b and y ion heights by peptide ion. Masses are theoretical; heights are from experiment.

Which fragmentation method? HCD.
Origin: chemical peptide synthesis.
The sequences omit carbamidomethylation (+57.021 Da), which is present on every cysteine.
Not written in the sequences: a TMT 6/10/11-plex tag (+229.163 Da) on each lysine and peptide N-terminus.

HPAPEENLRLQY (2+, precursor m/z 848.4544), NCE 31
1329.680 = 100 <y11>
1232.627 = 5 <y10>
1161.590 = 14 <y9>
1004.500 = 1 <b7>
935.495 = 5 <y7>
890.457 = 4 <b6>
806.452 = 5 <y6>
761.414 = 2 <b5>
757.917 = 4 <b11++>
693.888 = 1 <b10++>
637.346 = 4 <b9++>
581.299 = 2 <y9++>
535.319 = 7 <b3>
502.754 = 1 <b7++>
367.229 = 43 <b1>

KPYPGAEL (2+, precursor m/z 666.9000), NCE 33
1072.656 = 3 <b6>
1001.618 = 2 <b5>
847.544 = 19 <b3>
746.372 = 13 <y7>
684.481 = 2 <b2>
649.319 = 4 <y6>
601.353 = 100 <b7++>
587.428 = 52 <b1>
536.831 = 50 <b6++>
501.313 = 31 <b5++>
486.256 = 57 <y5>
472.802 = 3 <b4++>
389.203 = 1 <y4>
332.182 = 1 <y3>
132.102 = 2 <y1>

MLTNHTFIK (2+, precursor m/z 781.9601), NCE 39
1089.625 = 10 <y7>
1074.560 = 14 <b7>
988.578 = 14 <y6>
927.492 = 14 <b6>
874.535 = 14 <y5>
826.444 = 13 <b5>
737.476 = 35 <y4>
689.385 = 34 <b4>
636.428 = 29 <y3>
575.342 = 19 <b3>
489.360 = 24 <y2>
474.295 = 25 <b2>
376.276 = 100 <y1>
361.211 = 51 <b1>

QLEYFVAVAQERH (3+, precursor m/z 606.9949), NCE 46
1009.556 = 2 <b6>
910.487 = 17 <b5>
909.490 = 3 <y8>
810.422 = 12 <y7>
763.419 = 51 <b4>
739.385 = 7 <y6>
640.316 = 16 <y5>
600.355 = 100 <b3>
569.279 = 5 <y4>
471.313 = 30 <b2>
441.220 = 4 <y3>
358.229 = 39 <b1>
320.662 = 1 <y5++>
312.178 = 7 <y2>
156.077 = 23 <y1>
120.081 = 79 <imm F>

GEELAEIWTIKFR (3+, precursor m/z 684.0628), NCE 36
1392.820 = 9 <y9>
1321.783 = 8 <y8>
1192.740 = 14 <y7>
1079.656 = 38 <y6>
971.525 = 40 <b7>
938.535 = 30 <b12++>
893.577 = 27 <y5>
882.498 = 9 <y12++>
865.000 = 14 <b11++>
858.441 = 100 <b6>
817.977 = 13 <y11++>
792.529 = 13 <y4>
753.456 = 17 <y10++>
729.398 = 37 <b5>
696.914 = 6 <y9++>
679.445 = 9 <y3>
661.395 = 9 <y8++>
658.361 = 33 <b4>
596.874 = 43 <y7++>
545.277 = 29 <b3>
540.332 = 19 <y6++>
447.292 = 7 <y5++>
416.234 = 14 <b2>
396.768 = 5 <y4++>
322.187 = 6 <y2>
175.119 = 52 <y1>